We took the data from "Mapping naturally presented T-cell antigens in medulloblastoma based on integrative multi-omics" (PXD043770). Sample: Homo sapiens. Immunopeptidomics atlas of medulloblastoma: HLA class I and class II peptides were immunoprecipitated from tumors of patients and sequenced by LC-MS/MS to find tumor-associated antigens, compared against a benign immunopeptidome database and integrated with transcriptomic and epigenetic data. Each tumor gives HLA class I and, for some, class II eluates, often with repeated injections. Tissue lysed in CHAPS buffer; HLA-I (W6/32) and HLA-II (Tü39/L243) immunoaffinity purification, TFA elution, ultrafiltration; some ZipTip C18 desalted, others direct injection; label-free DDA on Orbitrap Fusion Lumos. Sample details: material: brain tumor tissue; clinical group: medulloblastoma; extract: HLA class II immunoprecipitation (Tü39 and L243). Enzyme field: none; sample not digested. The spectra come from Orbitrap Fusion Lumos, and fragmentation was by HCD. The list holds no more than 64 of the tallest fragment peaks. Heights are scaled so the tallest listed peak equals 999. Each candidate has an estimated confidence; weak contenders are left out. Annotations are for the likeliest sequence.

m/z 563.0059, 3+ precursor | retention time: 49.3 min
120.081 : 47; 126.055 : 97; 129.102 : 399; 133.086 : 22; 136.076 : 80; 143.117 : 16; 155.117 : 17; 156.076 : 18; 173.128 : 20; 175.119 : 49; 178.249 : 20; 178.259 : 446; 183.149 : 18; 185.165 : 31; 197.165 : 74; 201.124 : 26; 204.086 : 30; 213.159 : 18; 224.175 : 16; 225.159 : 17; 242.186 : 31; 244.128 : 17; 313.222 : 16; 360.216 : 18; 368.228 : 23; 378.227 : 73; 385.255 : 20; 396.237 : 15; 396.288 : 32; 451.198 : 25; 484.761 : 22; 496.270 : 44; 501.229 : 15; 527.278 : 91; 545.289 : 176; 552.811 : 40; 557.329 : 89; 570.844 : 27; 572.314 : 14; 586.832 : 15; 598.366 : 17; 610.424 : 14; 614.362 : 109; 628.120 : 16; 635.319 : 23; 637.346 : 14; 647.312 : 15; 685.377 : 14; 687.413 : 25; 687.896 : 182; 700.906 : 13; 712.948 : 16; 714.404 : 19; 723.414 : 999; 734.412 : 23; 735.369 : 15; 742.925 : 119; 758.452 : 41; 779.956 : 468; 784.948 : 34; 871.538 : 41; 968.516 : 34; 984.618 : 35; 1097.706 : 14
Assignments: y1 (175.119); y3 (385.255); y5 (598.366); y10²⁺ (570.844); y11²⁺ (614.362); y12²⁺ (687.896); y13²⁺ (723.414); y14²⁺ (779.956); b2 (242.186); b3 (313.222); y3-NH3 (368.228); y13-H2O²⁺ (714.404); b2-H2O (224.175); b2-NH3 (225.159); precursor-NH3³⁺ (557.329); Imm-F (120.081)
Assignment: KIAFSATRTINVPLR [very high]
Modifications: none; Elemental formula: C76H131N23O20; Calculated monoisotopic mass: 1685.9941 Da; Precursor mass error: +1.1 ppm; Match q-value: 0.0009; From protein: Complement C1q subcomponent subunit B (C1QB, P02746); Location: 121-135; Organism: Homo sapiens; Observed mass: 1685.996 Da